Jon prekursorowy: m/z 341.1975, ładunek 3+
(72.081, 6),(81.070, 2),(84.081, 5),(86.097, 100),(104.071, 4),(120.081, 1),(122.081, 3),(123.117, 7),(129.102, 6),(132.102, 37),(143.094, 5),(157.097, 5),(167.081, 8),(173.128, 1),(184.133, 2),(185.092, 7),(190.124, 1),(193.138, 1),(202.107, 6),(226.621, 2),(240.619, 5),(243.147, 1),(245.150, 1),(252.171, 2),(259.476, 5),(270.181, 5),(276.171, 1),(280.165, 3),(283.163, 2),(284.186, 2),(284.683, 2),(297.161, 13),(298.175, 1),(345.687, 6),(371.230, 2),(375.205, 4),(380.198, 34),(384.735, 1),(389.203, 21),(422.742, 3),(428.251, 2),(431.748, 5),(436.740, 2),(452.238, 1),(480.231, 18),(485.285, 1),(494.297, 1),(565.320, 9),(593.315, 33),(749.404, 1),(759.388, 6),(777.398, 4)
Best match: REGHLPSIL
Reliability: 80%
Runners-up: REGHLPSLL, probability 15%
Mass alone cannot separate the I and L versions.
Precursor neutral mass: 1020.571 Da
Peak labels (best match): immonium L/I at 86.097, y_1+ at 132.102, internal PS-CO at 157.097, internal PS-H2O at 167.081, internal PS at 185.092, b_4++ at 240.619, internal LPS-H2O at 280.165, b_5++ at 297.161, internal LPS at 298.175, b_6++ at 345.687, b_7-H2O++ at 380.198, b_7++ at 389.203, b_8-H2O++ at 436.740, a_4+ at 452.238, b_4+ at 480.231, a_5+ at 565.320, b_5+ at 593.315, a_7+ at 749.404, b_7-H2O+ at 759.388, b_7+ at 777.398

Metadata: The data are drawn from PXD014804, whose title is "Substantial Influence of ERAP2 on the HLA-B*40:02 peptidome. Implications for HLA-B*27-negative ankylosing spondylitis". The sample originates from Homo sapiens. Recorded for this sample: strain: HMy2.C1R transfected with HLA-B*40:02; material: B lymphoblastoid cells; extract: HLA class I-bound peptides (W6/32 immunoaffinity, acid elution). Digestion enzyme: none used. Which instrument and fragmentation? Q Exactive and HCD.